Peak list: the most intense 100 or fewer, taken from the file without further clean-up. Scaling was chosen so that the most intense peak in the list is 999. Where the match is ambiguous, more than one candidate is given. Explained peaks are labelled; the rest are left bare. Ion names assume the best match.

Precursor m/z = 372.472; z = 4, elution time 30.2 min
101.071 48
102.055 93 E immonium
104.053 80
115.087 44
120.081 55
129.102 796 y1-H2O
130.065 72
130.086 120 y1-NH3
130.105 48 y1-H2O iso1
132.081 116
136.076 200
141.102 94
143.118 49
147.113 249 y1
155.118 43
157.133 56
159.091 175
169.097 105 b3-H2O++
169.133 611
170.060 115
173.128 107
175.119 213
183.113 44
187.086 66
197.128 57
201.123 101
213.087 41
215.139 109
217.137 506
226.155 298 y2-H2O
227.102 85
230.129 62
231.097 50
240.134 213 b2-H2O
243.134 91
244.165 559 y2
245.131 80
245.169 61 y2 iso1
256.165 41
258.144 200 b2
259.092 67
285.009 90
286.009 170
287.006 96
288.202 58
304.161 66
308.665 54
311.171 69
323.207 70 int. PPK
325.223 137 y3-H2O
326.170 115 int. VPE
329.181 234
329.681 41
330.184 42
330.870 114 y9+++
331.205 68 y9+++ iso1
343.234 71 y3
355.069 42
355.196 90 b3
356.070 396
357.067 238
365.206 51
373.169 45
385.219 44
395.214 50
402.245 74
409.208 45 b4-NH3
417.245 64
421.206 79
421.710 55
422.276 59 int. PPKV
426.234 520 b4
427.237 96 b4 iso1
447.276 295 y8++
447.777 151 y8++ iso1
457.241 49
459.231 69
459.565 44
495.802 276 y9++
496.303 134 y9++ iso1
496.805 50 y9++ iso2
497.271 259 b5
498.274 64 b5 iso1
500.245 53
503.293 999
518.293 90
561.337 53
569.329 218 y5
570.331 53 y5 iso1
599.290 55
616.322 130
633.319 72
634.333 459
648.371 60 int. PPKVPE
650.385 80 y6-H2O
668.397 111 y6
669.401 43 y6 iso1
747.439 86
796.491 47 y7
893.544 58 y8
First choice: KEPAAPPKVPEVPK
How sure: 99%
Alternative assignments: none
Molecular formula: C69H115N17O19
Intensity explained: 44%
Source protein: Titin (TTN, Q8WZ42)
Protein positions: 10263-10276
Observed mass: 1485.859 Da
Stretches of unproven order: K1-E2, P10-E11

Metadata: The sample was sourced from Homo sapiens. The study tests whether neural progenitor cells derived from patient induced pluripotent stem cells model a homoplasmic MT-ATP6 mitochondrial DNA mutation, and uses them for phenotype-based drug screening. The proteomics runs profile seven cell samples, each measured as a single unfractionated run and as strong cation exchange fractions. Sample conditions: method: strong cation exchange fractionation; extract: strong cation exchange peptide fraction; fraction: SCX fraction 5. Protease for the digest: trypsin. Ion dissociation was performed by HCD.